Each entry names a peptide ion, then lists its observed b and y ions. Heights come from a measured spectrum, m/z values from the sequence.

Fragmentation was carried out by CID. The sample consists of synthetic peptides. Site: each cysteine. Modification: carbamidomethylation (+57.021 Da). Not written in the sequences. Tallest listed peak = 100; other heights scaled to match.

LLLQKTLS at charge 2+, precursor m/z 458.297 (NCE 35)
219.134/3 "y(2)",
227.175/46 "b(2)",
320.182/1 "y(3)",
340.259/11 "b(3)",
345.213/29 "y(6)(2+)",
349.234/1 "b(6)(2+)",
401.755/6 "y(7)(2+)",
405.776/16 "b(7)(2+)",
448.277/14 "y(4)",
468.318/6 "b(4)",
576.335/25 "y(5)",
596.413/3 "b(5)",
689.419/100 "y(6)",
697.461/9 "b(6)",
802.503/5 "y(7)",
810.545/18 "b(7)"

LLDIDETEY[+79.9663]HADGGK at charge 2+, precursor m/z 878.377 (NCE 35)
261.156/11 "y(3)",
342.202/32 "b(3)",
376.183/18 "y(4)",
447.220/14 "y(5)",
455.286/6 "b(4)",
478.679/3 "y(8)(2+)",
529.203/6 "y(9)(2+)",
570.313/19 "b(5)",
584.279/31 "y(6)",
593.724/11 "y(10)(2+)",
651.238/19 "y(11)(2+)",
655.271/6 "b(10)(2+)",
690.790/38 "b(11)(2+)",
699.356/15 "b(6)",
707.780/35 "y(12)(2+)",
748.303/15 "b(12)(2+)",
765.293/100 "y(13)(2+)",
776.814/8 "b(13)(2+)",
800.404/18 "b(7)",
805.325/25 "b(14)(2+)",
821.835/30 "y(14)(2+)",
827.308/43 "y(7)",
929.446/8 "b(8)",
956.351/21 "y(8)",
1057.399/52 "y(9)",
1172.476/7 "b(9)",
1186.441/13 "y(10)",
1301.468/43 "y(11)",
1309.535/13 "b(10)",
1380.572/14 "b(11)",
1414.552/10 "y(12)",
1495.599/24 "b(12)",
1529.579/23 "y(13)",
1552.620/4 "b(13)",
1609.642/8 "b(14)"

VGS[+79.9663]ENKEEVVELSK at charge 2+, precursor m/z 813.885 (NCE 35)
234.145/13 "y(2)",
324.096/9 "b(3)",
347.229/64 "y(3)",
402.229/4 "y(7)(2+)",
412.663/2 "b(7)(2+)",
453.138/6 "b(4)",
466.750/12 "y(8)(2+)",
476.271/78 "y(4)",
477.184/20 "b(8)(2+)",
526.718/16 "b(9)(2+)",
530.798/19 "y(9)(2+)",
567.181/20 "b(5)",
575.340/73 "y(5)",
576.253/24 "b(10)(2+)",
587.819/29 "y(10)(2+)",
640.774/32 "b(11)(2+)",
652.341/70 "y(11)(2+)",
674.408/48 "y(6)",
695.276/19 "b(6)",
697.316/100 "b(12)(2+)",
735.840/65 "y(12)(2+)",
740.832/35 "b(13)(2+)",
803.451/34 "y(7)",
824.319/9 "b(7)",
932.494/96 "y(8)",
953.361/20 "b(8)",
1052.430/27 "b(9)",
1060.589/25 "y(9)",
1151.498/39 "b(10)",
1174.631/37 "y(10)",
1280.541/31 "b(11)",
1303.674/15 "y(11)",
1393.625/28 "b(12)",
1470.672/2 "y(12)",
1480.657/10 "b(13)"

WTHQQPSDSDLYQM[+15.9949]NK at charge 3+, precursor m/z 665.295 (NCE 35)
261.156/5 "y(2)",
288.134/2 "b(2)",
341.159/2 "b(5)(2+)",
350.160/7 "y(5)(2+)",
389.685/1 "b(6)(2+)",
406.702/12 "y(6)(2+)",
408.191/19 "y(3)",
425.193/4 "b(3)",
433.201/9 "b(7)(2+)",
464.216/3 "y(7)(2+)",
490.715/28 "b(8)(2+)",
507.732/7 "y(8)(2+)",
534.231/12 "b(9)(2+)",
536.250/43 "y(4)",
553.252/7 "b(4)",
565.245/2 "y(9)(2+)",
591.744/49 "b(10)(2+)",
608.761/1 "y(10)(2+)",
648.286/100 "b(11)(2+)",
657.288/43 "y(11)(2+)",
681.310/33 "b(5)",
699.313/100 "y(5)",
721.317/22 "y(12)(2+)",
729.818/45 "b(12)(2+)",
778.363/2 "b(6)",
785.346/11 "y(13)(2+)",
793.847/26 "b(13)(2+)",
812.397/24 "y(6)",
853.876/5 "y(14)(2+)",
865.395/6 "b(7)",
867.365/18 "b(14)(2+)",
904.399/3 "y(15)(2+)",
924.386/32 "b(15)(2+)",
927.424/12 "y(7)",
980.422/9 "b(8)",
1014.456/15 "y(8)",
1067.454/3 "b(9)",
1129.483/8 "y(9)",
1182.481/9 "b(10)",
1216.515/1 "y(10)",
1295.565/7 "b(11)"

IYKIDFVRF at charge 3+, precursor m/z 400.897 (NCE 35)
277.155/2 "b(2)",
284.666/1 "y(4)(2+)",
317.184/5 "b(5)(2+)",
322.187/2 "y(2)",
421.256/4 "y(3)",
462.769/25 "y(7)(2+)",
518.334/1 "b(4)",
544.300/100 "y(8)(2+)",
568.324/4 "y(4)",
683.351/2 "y(5)",
796.435/4 "y(6)"

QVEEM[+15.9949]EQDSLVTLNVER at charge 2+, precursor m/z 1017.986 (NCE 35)
304.162/2 "y(2)",
403.230/7 "y(3)",
517.273/43 "y(4)",
630.357/17 "y(5)",
633.255/2 "b(5)",
731.405/100 "y(6)",
762.297/3 "b(6)",
775.380/2 "y(13)(2+)",
830.473/32 "y(7)",
890.356/4 "b(7)",
904.423/5 "y(15)(2+)",
943.557/12 "y(8)",
1005.383/5 "b(8)",
1030.589/14 "y(9)",
1092.415/2 "b(9)",
1145.616/11 "y(10)",
1205.499/7 "b(10)",
1273.675/8 "y(11)",
1304.568/23 "b(11)",
1402.717/4 "y(12)",
1405.615/4 "b(12)",
1518.699/8 "b(13)",
1549.753/3 "y(13)",
1632.742/2 "b(14)",
1678.795/3 "y(14)",
1731.811/1 "b(15)",
1807.838/2 "y(15)",
1860.853/2 "b(16)"

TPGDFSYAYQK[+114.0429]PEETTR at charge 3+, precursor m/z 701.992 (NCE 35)
276.167/1 "y(2)",
366.680/14 "y(6)(2+)",
371.156/7 "b(4)",
377.214/3 "y(3)",
487.749/24 "y(7)(2+)",
506.257/6 "y(4)",
518.225/3 "b(5)",
551.778/5 "y(8)(2+)",
605.257/6 "b(6)",
633.310/10 "y(9)(2+)",
635.299/7 "y(5)",
668.828/35 "y(10)(2+)",
686.812/22 "b(11)(2+)",
732.352/100 "y(6)",
750.360/5 "y(11)(2+)",
768.320/5 "b(7)",
793.876/8 "y(12)(2+)",
799.860/1 "b(13)(2+)",
839.357/11 "b(8)",
864.381/1 "b(14)(2+)",
867.410/10 "y(13)(2+)",
914.905/2 "b(15)(2+)",
924.924/3 "y(14)(2+)",
953.434/25 "y(15)(2+)",
974.490/11 "y(7)",
1002.420/9 "b(9)",
1102.549/3 "y(8)",
1130.479/8 "b(10)",
1265.612/1 "y(9)",
1372.617/3 "b(11)"

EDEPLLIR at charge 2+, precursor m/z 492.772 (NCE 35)
175.119/29 "y(1)",
245.077/3 "b(2)",
288.203/100 "y(2)",
306.216/48 "y(5)(2+)",
370.737/2 "y(6)(2+)",
374.119/8 "b(3)",
401.287/37 "y(3)",
514.371/6 "y(4)",
611.424/45 "y(5)",
697.340/3 "b(6)",
740.466/7 "y(6)",
810.424/3 "b(7)"